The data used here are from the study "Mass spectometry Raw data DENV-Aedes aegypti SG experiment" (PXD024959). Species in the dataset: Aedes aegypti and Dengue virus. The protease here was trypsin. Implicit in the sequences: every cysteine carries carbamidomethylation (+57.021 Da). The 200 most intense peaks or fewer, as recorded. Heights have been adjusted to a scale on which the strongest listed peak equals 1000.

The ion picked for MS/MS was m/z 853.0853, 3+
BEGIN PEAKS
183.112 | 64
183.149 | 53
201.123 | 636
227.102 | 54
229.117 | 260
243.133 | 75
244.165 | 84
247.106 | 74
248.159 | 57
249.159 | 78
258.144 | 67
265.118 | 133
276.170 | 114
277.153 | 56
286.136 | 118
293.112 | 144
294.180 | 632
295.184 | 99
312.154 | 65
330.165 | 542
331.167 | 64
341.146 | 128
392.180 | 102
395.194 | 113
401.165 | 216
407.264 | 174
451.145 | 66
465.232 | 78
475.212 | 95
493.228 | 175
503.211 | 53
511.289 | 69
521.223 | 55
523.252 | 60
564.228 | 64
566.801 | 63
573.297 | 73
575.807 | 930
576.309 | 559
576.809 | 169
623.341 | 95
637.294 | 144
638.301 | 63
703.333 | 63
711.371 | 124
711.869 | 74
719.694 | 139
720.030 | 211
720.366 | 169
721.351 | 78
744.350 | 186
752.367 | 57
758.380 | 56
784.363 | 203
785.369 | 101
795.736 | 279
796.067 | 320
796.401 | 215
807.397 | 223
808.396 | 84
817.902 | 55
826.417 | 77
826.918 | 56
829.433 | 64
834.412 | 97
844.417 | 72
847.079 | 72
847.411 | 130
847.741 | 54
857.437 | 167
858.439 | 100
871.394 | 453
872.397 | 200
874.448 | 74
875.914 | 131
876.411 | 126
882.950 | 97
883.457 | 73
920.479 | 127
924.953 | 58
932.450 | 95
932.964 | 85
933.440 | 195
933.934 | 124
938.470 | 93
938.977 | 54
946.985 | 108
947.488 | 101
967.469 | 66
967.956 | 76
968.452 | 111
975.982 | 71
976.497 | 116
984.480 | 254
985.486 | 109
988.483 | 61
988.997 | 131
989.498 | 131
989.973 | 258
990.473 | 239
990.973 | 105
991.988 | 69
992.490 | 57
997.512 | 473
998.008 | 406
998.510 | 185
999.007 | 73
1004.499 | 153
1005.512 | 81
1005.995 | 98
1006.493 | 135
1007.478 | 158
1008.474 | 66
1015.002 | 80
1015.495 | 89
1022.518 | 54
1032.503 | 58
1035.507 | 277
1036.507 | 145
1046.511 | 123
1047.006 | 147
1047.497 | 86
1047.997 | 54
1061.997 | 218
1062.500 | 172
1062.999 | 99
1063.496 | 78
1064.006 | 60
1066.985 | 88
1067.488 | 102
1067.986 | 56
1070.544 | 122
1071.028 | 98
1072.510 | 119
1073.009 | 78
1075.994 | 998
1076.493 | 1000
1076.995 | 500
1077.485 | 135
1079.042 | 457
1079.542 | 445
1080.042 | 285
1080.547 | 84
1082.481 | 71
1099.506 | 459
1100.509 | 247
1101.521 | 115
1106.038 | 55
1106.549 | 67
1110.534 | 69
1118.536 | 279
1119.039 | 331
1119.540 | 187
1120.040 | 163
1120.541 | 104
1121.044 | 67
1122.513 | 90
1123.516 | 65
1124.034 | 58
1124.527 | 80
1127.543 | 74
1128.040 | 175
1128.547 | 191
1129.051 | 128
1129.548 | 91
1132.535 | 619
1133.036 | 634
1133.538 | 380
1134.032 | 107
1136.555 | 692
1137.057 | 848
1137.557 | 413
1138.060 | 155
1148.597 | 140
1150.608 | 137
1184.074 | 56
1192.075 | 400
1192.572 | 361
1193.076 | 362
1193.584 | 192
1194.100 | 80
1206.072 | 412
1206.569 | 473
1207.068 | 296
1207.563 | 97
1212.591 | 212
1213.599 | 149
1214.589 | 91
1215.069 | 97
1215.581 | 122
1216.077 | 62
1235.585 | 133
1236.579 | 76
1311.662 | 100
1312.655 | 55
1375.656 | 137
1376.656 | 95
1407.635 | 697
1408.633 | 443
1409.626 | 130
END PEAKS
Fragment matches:
201.123 int(DI-CO)
229.117 int(DI)
243.133 int(LE)
247.106 int(YT-H2O)
258.144 a3
265.118 int(YT)
276.170 y2-H2O
277.153 y2-NH3
286.136 b3
294.180 y2
295.184 y2 isotope
312.154 int(LES-H2O)
330.165 int(LES)
331.167 int(LES) isotope
392.180 int(IDY)
401.165 b4
407.264 y3
493.228 int(IDYT)
511.289 y8^2
564.228 b5
566.801 y9-H2O^2
575.807 y9^2
576.309 y9^2 isotope
576.809 y9^2 2nd isotope
623.341 y5
711.371 y11^2
711.869 y11^2 isotope
795.736 y19^3
796.067 y19^3 isotope
796.401 y19^3 2nd isotope
817.902 y13-NH3^2
826.417 y13^2
826.918 y13^2 isotope
847.079 precursor-H2O^3
847.411 precursor-NH3^3
847.741 precursor-NH3^3 isotope
874.448 y14-NH3^2
882.950 y14^2
883.457 y14^2 isotope
938.470 y15-NH3^2
938.977 y15-NH3^2 isotope
946.985 y15^2
947.488 y15^2 isotope
967.956 b16^2
968.452 b16^2 isotope
988.997 y16-NH3^2
989.498 y16-NH3^2 isotope
997.512 y16^2
998.008 y16^2 isotope
998.510 y16^2 2nd isotope
999.007 y16^2 3rd isotope
1066.985 b18-H2O^2
1067.488 b18-H2O^2 isotope
1067.986 b18-H2O^2 2nd isotope
1075.994 b18^2
1076.493 b18^2 isotope
1076.995 b18^2 2nd isotope
1079.042 y17^2
1079.542 y17^2 isotope
1080.042 y17^2 2nd isotope
1080.547 y17^2 3rd isotope
1127.543 y18-H2O^2
1128.040 y18-NH3^2
1128.547 y18-NH3^2 isotope
1129.051 y18-NH3^2 2nd isotope
1129.548 y18-NH3^2 3rd isotope
1132.535 b19^2
1133.036 b19^2 isotope
1133.538 b19^2 2nd isotope
1134.032 b19^2 3rd isotope
1136.555 y18^2
1137.057 y18^2 isotope
1137.557 y18^2 2nd isotope
1138.060 y18^2 3rd isotope
1150.608 y9
1206.072 b20^2
1206.569 b20^2 isotope
1207.068 b20^2 2nd isotope
1207.563 b20^2 3rd isotope
1407.635 b12
1408.633 b12 isotope
1409.626 b12 2nd isotope
Putative IDs:
1) GDIDYTQLTERDERLESELFK, 0.99
Modifications: none
Theoretical neutral mass: 2556.2344 Da
Share of listed intensity explained: 58%
Bonds covered: 14 of 20
Measured neutral mass: 2556.234 Da
Residues the ladder does not order: G1-D2, T9-E10, R11-D12, R14-E16, S17-E18